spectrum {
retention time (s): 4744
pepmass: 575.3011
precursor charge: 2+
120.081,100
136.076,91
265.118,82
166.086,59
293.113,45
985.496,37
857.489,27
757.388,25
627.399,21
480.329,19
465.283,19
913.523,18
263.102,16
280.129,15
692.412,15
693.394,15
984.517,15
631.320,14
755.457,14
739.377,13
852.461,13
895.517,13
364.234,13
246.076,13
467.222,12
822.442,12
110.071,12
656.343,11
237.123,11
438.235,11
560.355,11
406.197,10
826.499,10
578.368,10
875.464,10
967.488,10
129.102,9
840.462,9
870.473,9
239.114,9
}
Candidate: YELLHTLNF - 99%
Chemical formula: C55H80N12O15 | Share of listed intensity explained: 70% | Bonds covered: 7 of 8 | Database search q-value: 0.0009 | Protein match: Phospholipid-transporting ATPase IG (ATP11C, Q8NB49) | Protein positions: 535-543 | Taxon: Homo sapiens
What each peak is:
mz,ion
120.081,F immonium
136.076,Y immonium
265.118,a2
166.086,y1
293.113,b2
857.489,y7
757.388,b6
465.283,LLHT internal
263.102,y2-17
280.129,y2
984.517,b8
631.320,y5
739.377,b6-18
852.461,b7-18
364.234,LLH internal
110.071,H immonium
656.343,b5
406.197,b3
967.488,b8-17
840.462,y7-17
870.473,b7
239.114,HT internal
Apparently also in the isolation window: RLPLFQASAF (2+, m/z 575.33): y2 237.123, b4 480.329, b5 627.399, b6 755.457, b7 826.499, b8 913.523

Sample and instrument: Species: Homo sapiens. Sample details: extract: HLA-I bound peptides (immunoprecipitation). No digest: the peptides were measured without adding a protease. The instrument in this experiment was Orbitrap Fusion Lumos; ions were fragmented by HCD.